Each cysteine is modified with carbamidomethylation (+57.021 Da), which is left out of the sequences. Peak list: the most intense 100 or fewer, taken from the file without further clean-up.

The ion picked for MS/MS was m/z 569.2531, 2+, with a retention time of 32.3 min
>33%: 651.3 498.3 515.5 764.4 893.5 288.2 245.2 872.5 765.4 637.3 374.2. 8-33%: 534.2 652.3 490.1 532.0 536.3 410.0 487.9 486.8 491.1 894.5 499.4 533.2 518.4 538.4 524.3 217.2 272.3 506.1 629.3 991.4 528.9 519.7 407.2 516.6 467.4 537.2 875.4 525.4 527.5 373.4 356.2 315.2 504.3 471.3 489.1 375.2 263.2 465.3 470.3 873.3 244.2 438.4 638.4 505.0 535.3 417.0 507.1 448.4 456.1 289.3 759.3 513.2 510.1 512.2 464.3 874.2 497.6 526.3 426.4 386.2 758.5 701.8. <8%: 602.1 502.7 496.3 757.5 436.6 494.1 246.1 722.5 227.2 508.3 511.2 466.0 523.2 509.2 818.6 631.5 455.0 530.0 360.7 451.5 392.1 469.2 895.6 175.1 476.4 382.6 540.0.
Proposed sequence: N(deam)EEIDEM(ox)IK
Confidence in the match: probable
Monoisotopic mass: 1136.4907 Da
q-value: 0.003
Protein: Myosin regulatory light chain 2, ventricular/cardiac muscle isoform (Myl2, P51667)
Position in protein: 63-71
Taxon: Mus musculus
Precursor neutral mass: 1136.492 Da
Residues the ladder does not order: N1-E2, M7-I8
Interpreted peaks:
| m/z | ion |
|---|---|
| 651.3 | y5 |
| 764.4 | y6 |
| 893.5 | y7 |
| 245.2 | b2 |
| 765.4 | y6 iso1 |
| 374.2 | b3 |
| 652.3 | y5 iso1 |
| 536.3 | y4 |
| 894.5 | y7 iso1 |
| 217.2 | a2 |
| 991.4 | b8 |
| 407.2 | y3 |
| 875.4 | y7-H2O |
| 356.2 | b3-H2O |
| 375.2 | b3 iso1 |
| 227.2 | b2-H2O |
| 469.2 | b4-H2O |

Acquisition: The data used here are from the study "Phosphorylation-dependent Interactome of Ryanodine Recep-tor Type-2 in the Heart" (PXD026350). Organism of origin: Mus musculus. Sample conditions: material: heart ventricle lysate; treatment: IgG isotype control antibody. Proteins were cut into peptides with trypsin. Run on LTQ Orbitrap Discovery, fragmented with CID. Fragment tolerance: 0.5 m/z.